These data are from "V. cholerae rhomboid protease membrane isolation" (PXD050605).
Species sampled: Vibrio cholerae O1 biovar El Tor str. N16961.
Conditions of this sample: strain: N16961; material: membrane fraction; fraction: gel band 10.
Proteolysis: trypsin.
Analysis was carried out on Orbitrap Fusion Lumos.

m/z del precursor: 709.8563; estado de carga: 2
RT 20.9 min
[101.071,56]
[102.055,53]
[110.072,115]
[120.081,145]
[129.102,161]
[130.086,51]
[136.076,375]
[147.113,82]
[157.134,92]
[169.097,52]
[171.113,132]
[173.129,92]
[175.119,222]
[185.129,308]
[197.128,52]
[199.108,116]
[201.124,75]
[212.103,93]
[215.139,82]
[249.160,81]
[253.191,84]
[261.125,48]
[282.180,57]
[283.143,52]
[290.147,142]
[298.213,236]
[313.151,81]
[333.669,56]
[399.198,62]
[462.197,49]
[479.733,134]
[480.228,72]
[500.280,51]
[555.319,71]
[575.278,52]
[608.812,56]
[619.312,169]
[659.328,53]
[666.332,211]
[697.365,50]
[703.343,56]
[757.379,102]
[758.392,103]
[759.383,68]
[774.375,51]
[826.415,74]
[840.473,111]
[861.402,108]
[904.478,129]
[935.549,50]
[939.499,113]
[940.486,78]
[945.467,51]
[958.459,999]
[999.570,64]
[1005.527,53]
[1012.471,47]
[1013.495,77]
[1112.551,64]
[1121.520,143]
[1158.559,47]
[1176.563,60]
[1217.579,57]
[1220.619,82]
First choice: TPSGHLEFFVER
Probability: 0.99
Theoretical neutral mass: 1417.6990 Da; Precursor mass error: -0.7 ppm; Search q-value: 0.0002; From protein: MinD-related protein (VC_2067, Q9KQD3); Species: Vibrio cholerae; Measured neutral mass: 1417.698 Da
Peak identities: y1 = 175.119, y5 = 697.365, y6 = 826.415, y7 = 939.499, y10 = 1220.619, y11(2+) = 659.328, b2 = 199.108, b5 = 480.228, a2 = 171.113, imm E = 102.055, imm H = 110.072, imm F = 120.081